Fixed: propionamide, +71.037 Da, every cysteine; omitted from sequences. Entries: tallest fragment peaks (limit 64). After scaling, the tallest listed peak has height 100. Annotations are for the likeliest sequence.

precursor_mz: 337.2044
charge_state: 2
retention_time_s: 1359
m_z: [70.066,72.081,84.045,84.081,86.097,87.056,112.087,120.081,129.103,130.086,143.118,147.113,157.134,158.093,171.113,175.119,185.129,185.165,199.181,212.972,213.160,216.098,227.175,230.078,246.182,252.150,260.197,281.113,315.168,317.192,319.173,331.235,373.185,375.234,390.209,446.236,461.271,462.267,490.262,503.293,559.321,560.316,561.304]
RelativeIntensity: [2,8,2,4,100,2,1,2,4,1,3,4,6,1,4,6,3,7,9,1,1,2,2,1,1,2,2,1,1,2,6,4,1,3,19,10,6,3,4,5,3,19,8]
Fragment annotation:
y1	175.119
y3	319.173
y4	390.209
y5	503.293
y5++	252.150
y6	560.316
b2	171.113
y1-NH3	158.093
y4-NH3	373.185
a2	143.118
int(IA-CO)	157.134
int(IA)	185.129
int(ASG)	216.098
imm L/I	86.097
imm R-NH3	112.087
Assignment: LGIASGR
Conf.: 90%
Alternative assignments: LGLASGR [5%]
Monoisotopic mass: 672.3919 Da
Share of listed intensity explained: 64%
Cleavages seen: 5 of 6
Observed mass: 672.394 Da

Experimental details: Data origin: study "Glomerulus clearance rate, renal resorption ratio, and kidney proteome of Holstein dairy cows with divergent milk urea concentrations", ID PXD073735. Sample from Bos taurus. The sample: strain: German Holstein; material: kidney cortex and medulla; medium: total mixed ration, 15% crude protein. Proteolysis was carried out with trypsin. The spectra were recorded on Q Exactive HF.